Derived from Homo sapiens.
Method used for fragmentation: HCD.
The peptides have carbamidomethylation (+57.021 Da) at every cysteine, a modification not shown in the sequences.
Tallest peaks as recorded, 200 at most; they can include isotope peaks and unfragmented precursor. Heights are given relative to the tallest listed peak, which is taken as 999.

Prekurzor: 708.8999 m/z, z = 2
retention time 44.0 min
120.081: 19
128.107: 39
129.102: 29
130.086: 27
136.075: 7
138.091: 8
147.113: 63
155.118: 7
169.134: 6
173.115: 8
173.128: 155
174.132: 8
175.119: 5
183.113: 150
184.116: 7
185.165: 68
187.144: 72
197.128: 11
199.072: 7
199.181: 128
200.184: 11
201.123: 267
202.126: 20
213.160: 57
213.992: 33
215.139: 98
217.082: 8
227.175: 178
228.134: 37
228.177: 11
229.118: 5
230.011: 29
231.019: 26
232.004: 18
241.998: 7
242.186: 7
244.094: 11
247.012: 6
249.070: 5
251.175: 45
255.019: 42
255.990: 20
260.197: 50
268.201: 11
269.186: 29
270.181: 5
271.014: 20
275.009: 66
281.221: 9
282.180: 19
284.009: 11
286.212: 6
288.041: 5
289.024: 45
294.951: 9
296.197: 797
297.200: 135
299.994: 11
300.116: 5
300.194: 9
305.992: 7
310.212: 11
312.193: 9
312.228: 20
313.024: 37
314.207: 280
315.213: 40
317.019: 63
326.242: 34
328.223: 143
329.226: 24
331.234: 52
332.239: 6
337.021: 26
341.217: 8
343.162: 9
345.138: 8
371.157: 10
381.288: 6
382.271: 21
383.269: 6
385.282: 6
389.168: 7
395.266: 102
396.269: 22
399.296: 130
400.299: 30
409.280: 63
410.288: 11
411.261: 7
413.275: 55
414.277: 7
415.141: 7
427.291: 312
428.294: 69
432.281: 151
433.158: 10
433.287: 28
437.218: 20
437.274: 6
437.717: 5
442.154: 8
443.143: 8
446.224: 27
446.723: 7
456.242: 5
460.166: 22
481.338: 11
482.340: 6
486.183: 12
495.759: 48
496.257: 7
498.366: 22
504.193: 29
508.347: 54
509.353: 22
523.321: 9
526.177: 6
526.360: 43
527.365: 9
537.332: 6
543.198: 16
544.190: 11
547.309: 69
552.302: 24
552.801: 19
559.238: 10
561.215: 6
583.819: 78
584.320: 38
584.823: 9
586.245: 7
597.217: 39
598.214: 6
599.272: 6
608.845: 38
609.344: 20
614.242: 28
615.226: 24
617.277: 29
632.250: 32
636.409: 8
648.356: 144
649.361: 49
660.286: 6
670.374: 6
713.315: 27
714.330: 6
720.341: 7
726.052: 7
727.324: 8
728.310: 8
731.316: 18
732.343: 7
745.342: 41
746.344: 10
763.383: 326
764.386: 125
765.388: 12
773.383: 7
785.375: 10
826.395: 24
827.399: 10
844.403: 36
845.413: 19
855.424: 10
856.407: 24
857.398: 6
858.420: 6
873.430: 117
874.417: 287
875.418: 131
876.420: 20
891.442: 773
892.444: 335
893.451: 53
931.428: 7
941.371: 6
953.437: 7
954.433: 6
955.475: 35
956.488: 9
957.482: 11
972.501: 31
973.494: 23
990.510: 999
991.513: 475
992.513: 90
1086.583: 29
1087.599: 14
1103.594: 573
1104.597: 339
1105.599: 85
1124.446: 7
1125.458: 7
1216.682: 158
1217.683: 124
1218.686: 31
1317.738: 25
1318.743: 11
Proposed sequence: VTILVQDTDTALK - high, 99%
Modifications: none | Theoretical neutral mass: 1415.7872 Da | Intensity explained: 83% | Bond coverage: 12 of 12 | Protein's organism: Homo sapiens | Observed mass: 1415.785 Da
Peaks accounted for: 147.113 [y1], 260.197 [y2], 331.234 [y3], 432.281 [y4], 547.309 [y5], 648.356 [y6], 763.383 [y7], 891.442 [y8], 446.224 [y8^2+], 990.510 [y9], 495.759 [y9^2+], 1103.594 [y10], 552.302 [y10^2+], 1216.682 [y11], 608.845 [y11^2+], 1317.738 [y12], 201.123 [b2], 314.207 [b3], 427.291 [b4], 526.360 [b5], 129.102 [y1-H2O], 130.086 [y1-NH3], 242.186 [y2-H2O], 873.430 [y8-H2O], 874.417 [y8-NH3], 437.218 [y8-H2O^2+], 972.501 [y9-H2O], 183.113 [b2-H2O], 296.197 [b3-H2O], 409.280 [b4-H2O], 508.347 [b5-H2O], 636.409 [b6-H2O], 173.128 [a2], 286.212 [a3], 399.296 [a4], 498.366 [a5], 185.165 [internal LV-CO], 187.144 [internal TI-CO], 197.128 [internal TI-H2O], 199.072 [internal DT-H2O], 199.181 [internal IL-CO], 213.160 [internal LV], 215.139 [internal TI], 217.082 [internal DT], 227.175 [internal IL], 228.134 [internal VQ], 244.094 [internal QD], 310.212 [internal TIL-H2O], 326.242 [internal ILV], 328.223 [internal TIL], 341.217 [internal LVQ], 343.162 [internal VQD], 345.138 [internal QDT], 389.168 [internal TDTA], 433.158 [internal DTDT], 456.242 [internal LVQD], 460.166 [internal QDTD], 174.132 [a2 M+1], 184.116 [b2-H2O M+1], 200.184 [internal IL-CO M+1], 202.126 [b2 M+1], 228.177 [internal IL M+1], 297.200 [b3-H2O M+1], 315.213 [b3 M+1], 329.226 [internal TIL M+1], 332.239 [y3 M+1], 400.299 [a4 M+1], 428.294 [b4 M+1], 433.287 [y4 M+1], 437.717 [y8-H2O^2+ M+1], 446.723 [y8^2+ M+1], 496.257 [y9^2+ M+1], 509.353 [b5-H2O M+1], 527.365 [b5 M+1], 552.801 [y10^2+ M+1], 609.344 [y11^2+ M+1], 649.361 [y6 M+1], 764.386 [y7 M+1], 765.388 [y7 M+2], 875.418 [y8-NH3 M+1], 876.420 [y8-NH3 M+2], 892.444 [y8 M+1], 893.451 [y8 M+2], 991.513 [y9 M+1], 992.513 [y9 M+2], 1104.597 [y10 M+1], 1105.599 [y10 M+2], 1217.683 [y11 M+1], 1218.686 [y11 M+2], 1318.743 [y12 M+1]